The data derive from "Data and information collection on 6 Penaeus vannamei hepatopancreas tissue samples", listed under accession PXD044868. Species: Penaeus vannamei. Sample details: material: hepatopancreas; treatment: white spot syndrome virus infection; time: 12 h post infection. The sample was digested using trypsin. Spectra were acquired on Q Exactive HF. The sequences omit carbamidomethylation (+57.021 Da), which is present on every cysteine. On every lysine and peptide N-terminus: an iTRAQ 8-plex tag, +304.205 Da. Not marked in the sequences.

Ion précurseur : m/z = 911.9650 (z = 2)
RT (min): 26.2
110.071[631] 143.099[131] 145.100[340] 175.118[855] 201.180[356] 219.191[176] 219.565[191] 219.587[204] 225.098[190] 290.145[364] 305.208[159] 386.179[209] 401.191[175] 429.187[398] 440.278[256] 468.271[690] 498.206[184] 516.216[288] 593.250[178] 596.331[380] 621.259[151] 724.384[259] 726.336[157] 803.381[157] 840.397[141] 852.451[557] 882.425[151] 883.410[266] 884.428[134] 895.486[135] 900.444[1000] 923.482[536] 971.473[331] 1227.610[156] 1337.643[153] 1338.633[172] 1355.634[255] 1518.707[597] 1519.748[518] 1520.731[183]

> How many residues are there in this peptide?
The peptide has 13 residues.

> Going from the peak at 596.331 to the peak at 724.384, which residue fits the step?
That is a gap of 128.053, so it matches glutamine (Q) (residue mass 128.059).

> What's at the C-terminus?
Arginine, symbol R.

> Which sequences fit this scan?
YQQQAPPISSEDR
Estimated confidence: 0.99

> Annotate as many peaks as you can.
y1+ = 175.118; y2+ = 290.145; cleaved tag = 305.208; a1+ = 440.278; b1+ = 468.271; y5+ = 593.250; b2+ = 596.331; b3+ = 724.384; y7+ = 803.381; b4+ = 852.451; y8-H2O+ = 882.425; y8-NH3+ = 883.410; a5+ = 895.486; y8+ = 900.444; b5+ = 923.482; y9+ = 971.473; y11+ = 1227.610; y12-H2O+ = 1337.643; y12-NH3+ = 1338.633; y12+ = 1355.634

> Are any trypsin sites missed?
No missed cleavages.